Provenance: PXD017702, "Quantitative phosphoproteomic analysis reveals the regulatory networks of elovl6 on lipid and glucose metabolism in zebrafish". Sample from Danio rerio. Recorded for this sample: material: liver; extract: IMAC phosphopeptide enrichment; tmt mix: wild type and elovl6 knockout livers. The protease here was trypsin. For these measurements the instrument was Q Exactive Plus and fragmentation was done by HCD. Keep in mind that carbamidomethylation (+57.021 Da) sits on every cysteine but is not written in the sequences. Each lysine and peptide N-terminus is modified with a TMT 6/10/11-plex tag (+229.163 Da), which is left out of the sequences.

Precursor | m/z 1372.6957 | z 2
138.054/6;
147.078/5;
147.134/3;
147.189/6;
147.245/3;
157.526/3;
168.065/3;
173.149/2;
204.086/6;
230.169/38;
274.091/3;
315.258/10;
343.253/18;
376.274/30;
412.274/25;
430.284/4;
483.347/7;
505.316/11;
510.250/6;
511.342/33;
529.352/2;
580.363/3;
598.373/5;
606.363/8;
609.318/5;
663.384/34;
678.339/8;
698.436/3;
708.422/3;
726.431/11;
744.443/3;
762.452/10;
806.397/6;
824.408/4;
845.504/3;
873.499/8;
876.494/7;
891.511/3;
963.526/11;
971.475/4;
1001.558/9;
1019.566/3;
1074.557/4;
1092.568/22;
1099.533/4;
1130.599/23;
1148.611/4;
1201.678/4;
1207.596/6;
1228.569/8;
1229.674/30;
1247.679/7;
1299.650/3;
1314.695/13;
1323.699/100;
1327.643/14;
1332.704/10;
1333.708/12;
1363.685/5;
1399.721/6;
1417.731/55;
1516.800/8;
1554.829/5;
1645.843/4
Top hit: IS(ph)VSQFQEVPLDESNVGTEK
Match confidence: very strong
Alternatives: none found
PTMs: phosphorylation on S2
Theoretical neutral mass: 2743.3723 Da
Error: +1.7 ppm
Bond coverage: 17 of 19
Precursor neutral mass: 2743.377 Da
Order taken from the database: S4-Q5, P10-L11
Interpreted peaks: intact tag at 230.17; a1 at 315.26; b1 at 343.25; y1 at 376.27; b2-H3PO4 at 412.27; y2 at 505.32; b2 at 510.25; b3-H3PO4 at 511.34; b4-H3PO4 at 598.37; y3 at 606.36; b3 at 609.32; y4 at 663.38; b4-H2O at 678.34; b5-H3PO4 at 726.43; y5-H2O at 744.44; y5 at 762.45; b5-H2O at 806.40; b5 at 824.41; b6-H3PO4 at 873.50; y6 at 876.49; y7 at 963.53; b6 at 971.48; b7-H3PO4 at 1001.56; y8-H2O at 1074.56; y8 at 1092.57; b7 at 1099.53; b8-H3PO4 at 1130.60; y9 at 1207.60; b8 at 1228.57; b9-H3PO4 at 1229.67; a9 at 1299.65; precursor-H3PO4^2 at 1323.70; b9 at 1327.64; precursor-H2O^2 at 1363.69; y11-H2O at 1399.72; y11 at 1417.73; y12 at 1516.80; b12-H3PO4 at 1554.83; y13 at 1645.84